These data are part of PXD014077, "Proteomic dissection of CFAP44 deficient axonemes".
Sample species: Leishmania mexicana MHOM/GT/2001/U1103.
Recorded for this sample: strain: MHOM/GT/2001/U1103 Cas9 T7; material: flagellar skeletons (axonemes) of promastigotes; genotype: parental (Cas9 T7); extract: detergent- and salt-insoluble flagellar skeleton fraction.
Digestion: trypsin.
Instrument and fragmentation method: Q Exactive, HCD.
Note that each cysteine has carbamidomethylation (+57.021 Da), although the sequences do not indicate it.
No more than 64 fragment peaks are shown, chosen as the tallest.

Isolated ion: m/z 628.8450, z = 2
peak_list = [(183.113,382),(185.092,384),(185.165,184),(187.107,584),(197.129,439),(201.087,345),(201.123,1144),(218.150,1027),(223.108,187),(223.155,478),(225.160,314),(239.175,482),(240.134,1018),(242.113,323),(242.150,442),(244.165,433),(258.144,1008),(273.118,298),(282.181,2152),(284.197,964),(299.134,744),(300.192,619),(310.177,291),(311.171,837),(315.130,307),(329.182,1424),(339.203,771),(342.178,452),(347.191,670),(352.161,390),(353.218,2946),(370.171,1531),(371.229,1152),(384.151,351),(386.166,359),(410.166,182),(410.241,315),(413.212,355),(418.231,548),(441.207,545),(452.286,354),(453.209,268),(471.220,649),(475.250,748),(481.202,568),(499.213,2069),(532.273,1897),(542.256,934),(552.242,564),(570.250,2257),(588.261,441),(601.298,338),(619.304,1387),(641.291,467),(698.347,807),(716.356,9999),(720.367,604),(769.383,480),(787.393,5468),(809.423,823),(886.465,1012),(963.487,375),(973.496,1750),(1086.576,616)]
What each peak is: [(218.150, "y2"), (347.191, "y3"), (418.231, "y4"), (475.250, "y5"), (532.273, "y6"), (619.304, "y7"), (716.356, "y8"), (787.393, "y9"), (886.465, "y10"), (973.496, "y11"), (1086.576, "y12"), (284.197, "b3"), (371.229, "b4"), (201.123, "y2-17"), (329.182, "y3-18"), (601.298, "y7-18"), (698.347, "y8-18"), (769.383, "y9-18"), (353.218, "b4-18"), (452.286, "b5-18"), (185.092, "int PS"), (187.107, "int SV"), (201.087, "int AE"), (240.134, "int SVA-18"), (242.113, "int PSG"), (258.144, "int SVA"), (273.118, "int SGGA"), (282.181, "int VLS-18"), (299.134, "int PSGG"), (300.192, "int VLS"), (315.130, "int GGAE"), (370.171, "int PSGGA"), (499.213, "int PSGGAE")]
Plausible peptides:
1) AVLSVAPSGGAEAK (prob. 0.99)
Elemental formula: C54H93N15O19
Calculated mass: 1255.6772 Da
Precursor mass error: -1.4 ppm
Explained intensity: 74%
Cleavages seen: 11 of 13
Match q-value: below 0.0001
Protein: Uncharacterized protein (LMXM_15_0830, E9AQ82)
Organism: Leishmania mexicana
Order not fixed by the main ion series: A1-V2, A13-K14